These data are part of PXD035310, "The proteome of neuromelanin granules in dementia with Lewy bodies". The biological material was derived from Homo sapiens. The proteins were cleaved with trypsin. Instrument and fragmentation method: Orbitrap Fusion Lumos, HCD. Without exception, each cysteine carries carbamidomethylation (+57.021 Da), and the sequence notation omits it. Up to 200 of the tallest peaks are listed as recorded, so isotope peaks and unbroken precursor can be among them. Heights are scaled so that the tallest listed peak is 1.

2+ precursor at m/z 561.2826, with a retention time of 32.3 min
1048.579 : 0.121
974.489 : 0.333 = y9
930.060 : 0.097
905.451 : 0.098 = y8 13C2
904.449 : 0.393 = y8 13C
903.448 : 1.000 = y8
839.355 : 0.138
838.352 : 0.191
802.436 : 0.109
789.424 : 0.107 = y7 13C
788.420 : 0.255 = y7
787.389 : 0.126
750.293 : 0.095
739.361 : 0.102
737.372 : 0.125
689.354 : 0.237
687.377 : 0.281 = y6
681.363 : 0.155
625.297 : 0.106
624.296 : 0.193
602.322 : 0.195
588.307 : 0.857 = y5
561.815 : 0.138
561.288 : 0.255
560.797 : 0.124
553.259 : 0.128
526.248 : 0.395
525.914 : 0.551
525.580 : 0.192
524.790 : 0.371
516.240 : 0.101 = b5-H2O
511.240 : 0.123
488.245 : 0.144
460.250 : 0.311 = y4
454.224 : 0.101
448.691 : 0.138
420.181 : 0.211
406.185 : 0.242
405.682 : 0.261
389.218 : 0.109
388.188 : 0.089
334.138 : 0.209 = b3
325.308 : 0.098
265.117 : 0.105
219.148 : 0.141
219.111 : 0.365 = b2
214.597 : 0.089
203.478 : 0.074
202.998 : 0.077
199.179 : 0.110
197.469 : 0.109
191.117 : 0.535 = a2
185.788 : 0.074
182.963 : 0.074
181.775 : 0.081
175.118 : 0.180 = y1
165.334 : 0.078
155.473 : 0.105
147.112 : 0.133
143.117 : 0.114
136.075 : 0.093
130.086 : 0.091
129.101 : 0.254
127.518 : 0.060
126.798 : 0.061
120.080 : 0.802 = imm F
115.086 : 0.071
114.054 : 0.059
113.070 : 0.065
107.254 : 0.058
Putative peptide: FADTVQGEVR [secure]
PTMs: none
Theoretical neutral mass: 1120.5513 Da
Cleavages seen: 7 of 9
Measured neutral mass: 1120.551 Da